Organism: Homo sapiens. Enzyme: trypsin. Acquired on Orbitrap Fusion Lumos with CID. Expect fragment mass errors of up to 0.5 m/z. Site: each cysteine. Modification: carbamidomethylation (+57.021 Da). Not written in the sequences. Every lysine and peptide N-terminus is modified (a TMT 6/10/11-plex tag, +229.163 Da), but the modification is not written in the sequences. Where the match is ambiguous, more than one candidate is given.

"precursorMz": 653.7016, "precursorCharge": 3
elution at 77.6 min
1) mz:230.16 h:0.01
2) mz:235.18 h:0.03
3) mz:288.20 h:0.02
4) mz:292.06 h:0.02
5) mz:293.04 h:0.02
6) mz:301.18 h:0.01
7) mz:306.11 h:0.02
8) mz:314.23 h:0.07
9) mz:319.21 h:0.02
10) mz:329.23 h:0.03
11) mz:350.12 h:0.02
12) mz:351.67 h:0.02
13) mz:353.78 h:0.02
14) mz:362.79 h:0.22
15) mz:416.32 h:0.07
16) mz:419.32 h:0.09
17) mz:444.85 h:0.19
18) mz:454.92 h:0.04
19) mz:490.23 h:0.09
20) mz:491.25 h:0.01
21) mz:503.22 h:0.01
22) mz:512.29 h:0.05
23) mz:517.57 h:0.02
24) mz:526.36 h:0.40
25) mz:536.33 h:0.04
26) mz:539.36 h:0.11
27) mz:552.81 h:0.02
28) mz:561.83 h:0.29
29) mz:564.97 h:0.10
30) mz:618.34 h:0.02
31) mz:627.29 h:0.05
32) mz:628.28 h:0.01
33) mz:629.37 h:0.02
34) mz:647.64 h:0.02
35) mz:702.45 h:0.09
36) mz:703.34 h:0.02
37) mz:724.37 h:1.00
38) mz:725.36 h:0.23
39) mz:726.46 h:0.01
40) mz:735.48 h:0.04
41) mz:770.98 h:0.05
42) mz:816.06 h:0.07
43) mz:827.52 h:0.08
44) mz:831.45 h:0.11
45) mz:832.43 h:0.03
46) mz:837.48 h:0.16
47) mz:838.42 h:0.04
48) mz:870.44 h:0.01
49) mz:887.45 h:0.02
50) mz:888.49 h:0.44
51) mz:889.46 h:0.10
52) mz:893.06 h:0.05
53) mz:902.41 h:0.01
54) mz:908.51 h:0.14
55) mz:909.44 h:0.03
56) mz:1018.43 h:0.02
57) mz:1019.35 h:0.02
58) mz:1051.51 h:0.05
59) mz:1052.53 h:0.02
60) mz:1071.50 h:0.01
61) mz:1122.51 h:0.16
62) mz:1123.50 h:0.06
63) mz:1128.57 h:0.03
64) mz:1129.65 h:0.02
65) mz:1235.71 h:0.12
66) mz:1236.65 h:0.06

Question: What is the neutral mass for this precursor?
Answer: Applying (m/z − 1.00728) × 3 yields 1958.083 Da.

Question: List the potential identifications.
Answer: VPIYEGYALPHAIMR - 0.99

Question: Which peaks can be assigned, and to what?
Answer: y2 306.11; y4 490.23; y5 627.29; y5²⁺ 314.23; y6 724.37; y6²⁺ 362.79; y7 837.48; y8 908.51; y8²⁺ 454.92; y9²⁺ 536.33; y10 1128.57; y10²⁺ 564.97; y11²⁺ 629.37; y14²⁺ 816.06; b1 329.23; b3 539.36; b4 702.45; b5 831.45; b6 888.49; b6²⁺ 444.85; b7 1051.51; b7²⁺ 526.36; b8 1122.51; b8²⁺ 561.83; b9 1235.71; b9²⁺ 618.34; b11²⁺ 735.48; b12²⁺ 770.98; b13²⁺ 827.52; b14²⁺ 893.06; y2-H2O 288.20; y3 or y7²⁺ 419.32; y4 isotope 491.25; y5 isotope 628.28; b4 isotope 703.34; y6 isotope 725.36; b5 isotope 832.43; y7 isotope 838.42; b6 isotope 889.46; y8 isotope 909.44; b7 isotope 1052.53; b8 isotope 1123.50; y10 isotope 1129.65; b9 isotope 1236.65

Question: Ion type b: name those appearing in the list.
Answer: b1, b3, b4, b5, b6, b7, b8, b9, b11, b12, b13 and b14.